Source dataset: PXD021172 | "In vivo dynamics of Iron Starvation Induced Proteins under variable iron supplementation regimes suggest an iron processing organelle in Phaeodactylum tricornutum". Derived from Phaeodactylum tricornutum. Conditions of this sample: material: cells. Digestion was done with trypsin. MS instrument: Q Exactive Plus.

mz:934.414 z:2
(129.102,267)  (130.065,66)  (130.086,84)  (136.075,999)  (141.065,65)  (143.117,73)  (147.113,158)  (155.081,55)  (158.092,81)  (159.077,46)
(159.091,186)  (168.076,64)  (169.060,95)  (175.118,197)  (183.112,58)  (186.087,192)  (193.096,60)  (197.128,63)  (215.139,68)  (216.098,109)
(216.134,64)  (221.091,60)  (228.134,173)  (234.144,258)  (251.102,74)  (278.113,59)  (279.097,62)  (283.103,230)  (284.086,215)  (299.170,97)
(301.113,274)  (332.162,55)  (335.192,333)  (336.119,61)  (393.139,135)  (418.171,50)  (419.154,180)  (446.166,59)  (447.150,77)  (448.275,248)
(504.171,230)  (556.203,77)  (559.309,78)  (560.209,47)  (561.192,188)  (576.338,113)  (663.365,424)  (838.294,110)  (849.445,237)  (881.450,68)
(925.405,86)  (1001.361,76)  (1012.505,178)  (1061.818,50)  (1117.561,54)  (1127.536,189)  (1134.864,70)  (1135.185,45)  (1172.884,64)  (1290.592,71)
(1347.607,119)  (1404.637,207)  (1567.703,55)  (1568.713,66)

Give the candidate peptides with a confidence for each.
QGDYGGYDYWSQLTSK (prob. 99%)

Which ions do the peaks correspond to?
immonium Y 136.075, y6 663.365, y3 335.192, b3 301.113, y1-18 129.102, y2 234.144, y4 448.275, y7 849.445, b3-18 283.103, b5-17 504.171, b3-17 284.086, y12 1404.637, b2 186.087, y9 1127.536, b6-17 561.192, immonium W 159.091, y8 1012.505, y1 147.113, int(GDYG) 393.139, y11 1347.607, y5 576.338, b8-18 838.294, int(SQ) 216.098, b2-17 169.060, p-18^2 925.405, y1-17 130.086, a2 158.092, y5-17 559.309, b4-17 447.150, b9-18 1001.361, int(DY-28) 251.102, y10 1290.592, int(LT) 215.139, y13 iso1 1568.713, b2-18 168.076, y2-18 216.134, int(LT-18) 197.128, int(DY) 279.097, int(GDY) 336.119, int(YG) 221.091, int(YG-28) 193.096, b4-18 446.166, int(YGG) 278.113, y13 1567.703, b6-18 560.209

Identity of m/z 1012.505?
For m/z 1012.505, the assignment is y8: the last 8 residues (YWSQLTSK), charge 1+.